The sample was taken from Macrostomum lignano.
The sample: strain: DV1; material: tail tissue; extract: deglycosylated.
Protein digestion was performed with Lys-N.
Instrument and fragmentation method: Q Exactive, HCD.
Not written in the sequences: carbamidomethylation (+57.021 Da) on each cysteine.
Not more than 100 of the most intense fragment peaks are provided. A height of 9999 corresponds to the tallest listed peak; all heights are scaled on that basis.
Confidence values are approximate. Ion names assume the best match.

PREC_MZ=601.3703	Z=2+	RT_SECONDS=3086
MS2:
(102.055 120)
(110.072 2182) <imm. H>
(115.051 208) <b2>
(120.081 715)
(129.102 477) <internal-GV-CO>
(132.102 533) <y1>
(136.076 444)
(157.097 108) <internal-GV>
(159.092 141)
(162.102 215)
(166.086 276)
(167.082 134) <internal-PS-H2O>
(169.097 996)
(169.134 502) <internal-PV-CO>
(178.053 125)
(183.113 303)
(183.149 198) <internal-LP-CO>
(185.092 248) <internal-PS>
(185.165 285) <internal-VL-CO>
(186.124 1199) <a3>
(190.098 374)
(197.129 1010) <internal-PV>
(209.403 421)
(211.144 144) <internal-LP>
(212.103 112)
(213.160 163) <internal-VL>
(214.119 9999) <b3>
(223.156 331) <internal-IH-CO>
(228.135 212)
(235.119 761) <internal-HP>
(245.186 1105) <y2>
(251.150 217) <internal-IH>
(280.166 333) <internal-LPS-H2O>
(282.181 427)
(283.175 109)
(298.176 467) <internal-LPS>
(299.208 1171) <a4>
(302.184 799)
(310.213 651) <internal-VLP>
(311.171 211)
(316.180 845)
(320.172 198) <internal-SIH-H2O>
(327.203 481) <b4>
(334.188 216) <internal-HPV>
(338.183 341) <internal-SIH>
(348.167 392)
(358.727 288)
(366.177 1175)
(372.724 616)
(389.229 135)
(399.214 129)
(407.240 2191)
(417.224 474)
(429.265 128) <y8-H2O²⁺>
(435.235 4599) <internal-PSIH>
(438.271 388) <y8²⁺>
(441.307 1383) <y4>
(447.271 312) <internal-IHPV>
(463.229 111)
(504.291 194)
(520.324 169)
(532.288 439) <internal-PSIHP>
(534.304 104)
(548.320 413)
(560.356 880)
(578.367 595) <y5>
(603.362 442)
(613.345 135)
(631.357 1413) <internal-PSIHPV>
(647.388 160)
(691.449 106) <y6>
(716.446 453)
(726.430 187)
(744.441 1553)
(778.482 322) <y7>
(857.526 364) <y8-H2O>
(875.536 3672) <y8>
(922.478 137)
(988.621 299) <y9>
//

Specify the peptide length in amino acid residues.
It has 12 residues.

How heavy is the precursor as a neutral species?
1200.726 Da. Working: subtract the proton mass 1.00728 from the m/z, then multiply by 2.

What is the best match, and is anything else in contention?
GGVLPSIHPVLL (0.99)

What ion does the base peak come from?
The ion at m/z 214.119 is b3, corresponding to the first 3 residues (GGV), charge 1+.

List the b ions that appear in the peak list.
b2, b3 and b4.

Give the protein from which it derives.
Histone H2A (A0A1I8IR38), residues 109 to 120.

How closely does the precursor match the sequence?
Calculation gives m/z 601.3688, hence an error of +2.5 ppm.